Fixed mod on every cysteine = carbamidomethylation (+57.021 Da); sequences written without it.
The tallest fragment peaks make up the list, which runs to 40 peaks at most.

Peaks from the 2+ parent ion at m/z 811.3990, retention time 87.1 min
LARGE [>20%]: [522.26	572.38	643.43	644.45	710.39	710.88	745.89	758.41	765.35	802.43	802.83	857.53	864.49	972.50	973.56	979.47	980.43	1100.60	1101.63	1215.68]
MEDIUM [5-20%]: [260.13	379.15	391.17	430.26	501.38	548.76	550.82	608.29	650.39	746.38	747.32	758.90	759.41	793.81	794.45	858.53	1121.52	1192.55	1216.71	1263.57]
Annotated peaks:
mz,ion
972.50,y10+
643.43,y7+
758.41,y8+
857.53,y9+
1100.60,y11+
979.47,b9+
973.56,y10+ iso1
1215.68,y12+
644.45,y7+ iso1
522.26,b5+
710.39,y14++
745.89,y15++
1101.63,y11+ iso1
765.35,b7+
572.38,y6+
802.43,parent-H2O++
864.49,b8+
980.43,b9+ iso1
501.38,y5+
1216.71,y12+ iso1
858.53,y9+ iso1
379.15,a4+
747.32,b7-H2O+
430.26,y4+
650.39,b6+
550.82,y11++
260.13,b3+
1263.57,b13+
608.29,y12++
1192.55,b12+
1121.52,b11+
Sequence: MAGFDKDVDAAAAALR
P(correct): 99%
Calculated monoisotopic mass: 1620.7930 Da; Share of listed intensity explained: 87%; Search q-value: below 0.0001; Protein: Plasma membrane ATPase (AB1Y20_014485, A0AB34IDV0)

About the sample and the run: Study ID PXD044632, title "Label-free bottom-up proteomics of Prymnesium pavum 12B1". Organism(s): Prymnesium parvum. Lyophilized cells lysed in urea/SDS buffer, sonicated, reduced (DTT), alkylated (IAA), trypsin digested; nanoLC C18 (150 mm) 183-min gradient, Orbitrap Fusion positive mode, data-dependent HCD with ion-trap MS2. The sample: strain: 12B1; material: lyophilized cell pellet; extract: tryptic peptides (urea/SDS lysate). The peptides come from proteins digested with trypsin. Fragmentation: CID; instrument: Orbitrap Fusion. Expect fragment mass errors of up to 0.5 m/z.